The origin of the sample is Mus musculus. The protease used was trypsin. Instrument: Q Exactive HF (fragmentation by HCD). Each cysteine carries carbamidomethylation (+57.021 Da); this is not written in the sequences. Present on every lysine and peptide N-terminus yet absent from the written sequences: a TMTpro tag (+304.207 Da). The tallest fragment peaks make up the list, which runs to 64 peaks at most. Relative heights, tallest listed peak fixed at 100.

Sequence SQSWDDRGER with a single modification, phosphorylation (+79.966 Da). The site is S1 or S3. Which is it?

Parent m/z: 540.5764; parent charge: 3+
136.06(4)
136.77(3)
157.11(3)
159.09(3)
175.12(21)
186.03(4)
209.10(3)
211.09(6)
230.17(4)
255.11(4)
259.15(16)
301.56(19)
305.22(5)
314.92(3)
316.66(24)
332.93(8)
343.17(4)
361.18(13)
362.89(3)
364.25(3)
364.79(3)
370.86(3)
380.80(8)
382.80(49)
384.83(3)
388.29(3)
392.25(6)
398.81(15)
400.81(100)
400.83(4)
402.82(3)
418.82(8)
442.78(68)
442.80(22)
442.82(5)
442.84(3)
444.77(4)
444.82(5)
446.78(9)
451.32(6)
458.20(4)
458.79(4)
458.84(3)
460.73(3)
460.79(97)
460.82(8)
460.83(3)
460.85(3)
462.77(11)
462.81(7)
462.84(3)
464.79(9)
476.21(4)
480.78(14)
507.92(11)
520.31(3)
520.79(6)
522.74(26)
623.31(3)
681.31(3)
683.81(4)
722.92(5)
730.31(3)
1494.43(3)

What is seen for b1 at 392.25 and b2 at 520.31 fits S3 and does not fit S1. S3 bears the modification, and the peptide is SQS[Phospho]WDDRGER.

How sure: 99%
Fragment annotation: 316.66 (y5^2) | 175.12 (y1) | 259.15 (y4^2) | 361.18 (y3) | 507.92 (precursor-H3PO4^3) | 392.25 (b1) | 305.22 (cleaved tag) | 343.17 (y3-H2O) | 520.31 (b2) | 159.09 (imm(W)) | 730.31 (y6-NH3) | 364.25 (a1) | 157.11 (y1-H2O)